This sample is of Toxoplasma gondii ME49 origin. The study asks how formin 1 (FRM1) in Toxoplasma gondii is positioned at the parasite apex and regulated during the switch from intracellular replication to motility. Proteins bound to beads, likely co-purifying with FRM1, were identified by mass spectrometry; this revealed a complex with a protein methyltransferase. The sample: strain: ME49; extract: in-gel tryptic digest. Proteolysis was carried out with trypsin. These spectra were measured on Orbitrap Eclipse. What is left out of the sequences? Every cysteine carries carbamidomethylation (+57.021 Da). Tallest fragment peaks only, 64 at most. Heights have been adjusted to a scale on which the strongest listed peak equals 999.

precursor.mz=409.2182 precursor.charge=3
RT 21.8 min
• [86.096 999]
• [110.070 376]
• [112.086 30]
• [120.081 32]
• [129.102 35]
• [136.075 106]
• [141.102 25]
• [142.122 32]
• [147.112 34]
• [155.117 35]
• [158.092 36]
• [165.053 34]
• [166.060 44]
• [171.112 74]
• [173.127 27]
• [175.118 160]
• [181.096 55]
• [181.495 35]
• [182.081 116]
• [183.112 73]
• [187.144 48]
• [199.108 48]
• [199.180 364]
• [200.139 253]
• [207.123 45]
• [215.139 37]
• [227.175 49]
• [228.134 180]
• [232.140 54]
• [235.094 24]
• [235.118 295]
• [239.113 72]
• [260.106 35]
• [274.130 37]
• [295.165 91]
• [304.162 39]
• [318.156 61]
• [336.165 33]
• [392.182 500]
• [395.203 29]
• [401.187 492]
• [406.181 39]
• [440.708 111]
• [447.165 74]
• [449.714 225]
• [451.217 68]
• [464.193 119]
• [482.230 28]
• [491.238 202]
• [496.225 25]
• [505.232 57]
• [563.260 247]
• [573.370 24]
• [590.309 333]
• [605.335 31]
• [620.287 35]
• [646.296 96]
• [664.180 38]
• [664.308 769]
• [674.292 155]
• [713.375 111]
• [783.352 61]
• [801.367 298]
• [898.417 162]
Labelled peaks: imm(L/I) 86.096 | imm(H) 110.070 | imm(R-NH3) 112.086 | y1-NH3+ 158.092 | internal-TP-CO 171.112 | y1+ 175.118 | internal-TP-H2O 181.096 | internal-IT-CO 187.144 | internal-TP 199.108 | a2+ 199.180 | internal-PH-CO 207.123 | internal-IT 215.139 | b2+ 227.175 | internal-PH 235.118 | internal-HT 239.113 | internal-VC 260.106 | y2+ 304.162 | internal-TPH-H2O 318.156 | internal-TPH 336.165 | y6-H2O++ 392.182 | y6++ 401.187 | y7-H2O++ 440.708 | y3-NH3+ 447.165 | y7++ 449.714 | y3+ 464.193 | y8-H2O++ 491.238 | y4+ 563.260 | y5-H2O+ 646.296 | y5+ 664.308 | y6-H2O+ 783.352 | y6+ 801.367 | y7+ 898.417
Hits:
1) LITPHTVCER [99%]
Calculated monoisotopic mass: 1224.6285 Da | Precursor mass error: +3.5 ppm | Intensity explained: 74% | Cleavages seen: 8 of 9 | From protein: 40S ribosomal protein S25 (RPS25, S8GAY1) | Location: 112-121